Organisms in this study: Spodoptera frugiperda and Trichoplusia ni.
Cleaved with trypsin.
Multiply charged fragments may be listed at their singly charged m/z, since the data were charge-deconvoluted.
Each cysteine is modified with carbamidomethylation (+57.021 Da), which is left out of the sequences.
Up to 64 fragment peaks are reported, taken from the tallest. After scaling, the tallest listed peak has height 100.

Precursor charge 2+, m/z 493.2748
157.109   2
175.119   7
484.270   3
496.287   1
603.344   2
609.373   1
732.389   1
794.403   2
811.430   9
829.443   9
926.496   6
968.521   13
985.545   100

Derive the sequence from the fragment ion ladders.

The precursor ion (m/z 493.2748, charge 2+) has a neutral mass of 984.535 Da.

Beginning at water plus a proton (19.018), read the y ions from the C-terminus:
y1 175.119: +156.101 = R
y? 603.344: +428.225 = an unassigned stretch
y? 732.389: +129.045 = E
y? 829.443: +97.054 = P
Step from the last y ion to MH+: 156.10 = R

b ions: N-terminus first, starting mass one proton (1.007):
b? 496.287: +495.280 = an unassigned stretch
b? 609.373: +113.086 = L/I
b? 811.430: +202.057 = a gap consistent with D + S
What remains between the final b ion and the whole peptide (MH+, less water)? 156.10 = R

From b 496.287, y 603.344 and the neutral mass: 113.08 = L/I

Result: RPELL[202.057 Da]R, incomplete where a mass is shown. L is written for L/I.

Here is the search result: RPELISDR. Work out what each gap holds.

Gap 202.057 -> SD (202.059)
Peptide mass: 984.535 Da (calculated).

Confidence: high, 99%
Annotation:
  157.109 y1-H2O
  175.119 y1
  484.270 precursor-H2O++
  496.287 b4
  603.344 y5
  609.373 b5
  732.389 y6
  794.403 b7-NH3
  811.430 b7
  829.443 y7
  985.545 precursor